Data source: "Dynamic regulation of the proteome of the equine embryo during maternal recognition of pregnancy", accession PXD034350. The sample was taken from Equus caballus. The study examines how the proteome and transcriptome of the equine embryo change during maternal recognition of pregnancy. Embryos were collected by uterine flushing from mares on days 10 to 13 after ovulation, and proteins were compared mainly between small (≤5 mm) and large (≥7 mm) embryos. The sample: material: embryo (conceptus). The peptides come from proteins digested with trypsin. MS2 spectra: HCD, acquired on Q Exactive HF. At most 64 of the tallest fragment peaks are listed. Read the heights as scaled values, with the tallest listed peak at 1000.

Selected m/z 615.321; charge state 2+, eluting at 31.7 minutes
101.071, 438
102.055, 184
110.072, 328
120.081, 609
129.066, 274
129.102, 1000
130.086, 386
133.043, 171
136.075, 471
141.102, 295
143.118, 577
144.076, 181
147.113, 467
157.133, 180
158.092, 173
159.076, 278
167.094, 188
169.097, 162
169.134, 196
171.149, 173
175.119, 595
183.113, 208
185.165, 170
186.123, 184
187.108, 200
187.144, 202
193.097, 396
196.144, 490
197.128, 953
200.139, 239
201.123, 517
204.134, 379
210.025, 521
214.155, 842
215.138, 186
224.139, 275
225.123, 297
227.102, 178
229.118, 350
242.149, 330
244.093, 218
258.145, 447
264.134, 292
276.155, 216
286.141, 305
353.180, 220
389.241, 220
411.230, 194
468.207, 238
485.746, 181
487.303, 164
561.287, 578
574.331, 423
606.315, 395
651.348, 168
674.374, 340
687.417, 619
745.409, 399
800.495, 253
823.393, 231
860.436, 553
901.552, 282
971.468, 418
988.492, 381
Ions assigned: 101.071 (a1), 102.055 (imm E), 129.102 (y1-18), 130.086 (y1-17), 147.113 (y1), 214.155 (a2), 224.139 (b2-18), 225.123 (b2-17), 242.149 (b2), 258.145 (y2-18), 276.155 (y2), 353.180 (b3-17), 389.241 (y3), 468.207 (b4-17), 485.746 (y8-18^2+), 561.287 (y4), 606.315 (prec-18^2+), 651.348 (b6-18), 674.374 (y5), 745.409 (y6), 823.393 (b7-18), 860.436 (y7), 971.468 (y8-17), 988.492 (y8)
ID: QIQDAID(+57.02)LEK (90%)
PTMs: carbamidomethylation on D7 | Chemical formula: C52H88N14O20 | Monoisotopic mass: 1228.6299 Da | Explained intensity: 42% | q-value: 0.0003